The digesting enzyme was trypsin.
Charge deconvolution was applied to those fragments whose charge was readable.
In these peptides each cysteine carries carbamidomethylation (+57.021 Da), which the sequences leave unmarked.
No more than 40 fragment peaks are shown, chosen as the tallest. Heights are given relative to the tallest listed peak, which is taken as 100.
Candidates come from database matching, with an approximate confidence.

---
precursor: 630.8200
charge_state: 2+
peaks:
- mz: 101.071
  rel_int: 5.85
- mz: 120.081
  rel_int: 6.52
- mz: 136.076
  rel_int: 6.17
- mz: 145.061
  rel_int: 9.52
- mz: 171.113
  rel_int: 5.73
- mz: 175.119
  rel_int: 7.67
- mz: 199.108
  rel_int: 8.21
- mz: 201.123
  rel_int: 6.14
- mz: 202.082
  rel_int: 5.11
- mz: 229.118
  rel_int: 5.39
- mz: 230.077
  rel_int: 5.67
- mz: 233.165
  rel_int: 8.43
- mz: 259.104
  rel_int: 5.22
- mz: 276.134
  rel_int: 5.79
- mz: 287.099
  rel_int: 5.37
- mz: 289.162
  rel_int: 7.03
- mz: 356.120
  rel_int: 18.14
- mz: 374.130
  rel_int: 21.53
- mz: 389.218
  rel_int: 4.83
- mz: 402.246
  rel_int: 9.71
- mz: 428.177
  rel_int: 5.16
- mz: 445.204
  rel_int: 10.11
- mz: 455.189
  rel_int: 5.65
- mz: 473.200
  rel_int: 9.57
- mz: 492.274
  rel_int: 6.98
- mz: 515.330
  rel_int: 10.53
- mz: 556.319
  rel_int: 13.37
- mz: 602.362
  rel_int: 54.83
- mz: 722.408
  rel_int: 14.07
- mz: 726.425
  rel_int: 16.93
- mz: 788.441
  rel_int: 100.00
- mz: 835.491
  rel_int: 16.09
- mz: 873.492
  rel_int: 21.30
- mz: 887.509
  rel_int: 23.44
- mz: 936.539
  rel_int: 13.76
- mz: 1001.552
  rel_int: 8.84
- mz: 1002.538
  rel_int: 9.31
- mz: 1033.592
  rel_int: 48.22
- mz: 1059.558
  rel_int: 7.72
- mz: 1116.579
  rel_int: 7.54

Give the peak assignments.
{"y1": 175.119, "y2": 289.162, "y3": 402.246, "y4": 515.330, "y5": 602.362, "y6": 788.441, "y7": 887.509, "y8": 1002.538, "y9": 1059.558, "y10": 1116.579, "b2": 145.061, "b3": 202.082, "b4": 259.104, "b5": 374.130, "b6": 473.200, "b5-H2O": 356.120, "b6-H2O": 455.189, "a6": 445.204, "internal SL": 201.123, "internal GGD": 230.077, "internal GGGD": 287.099}

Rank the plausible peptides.
SGGGDVWSLLNR 99%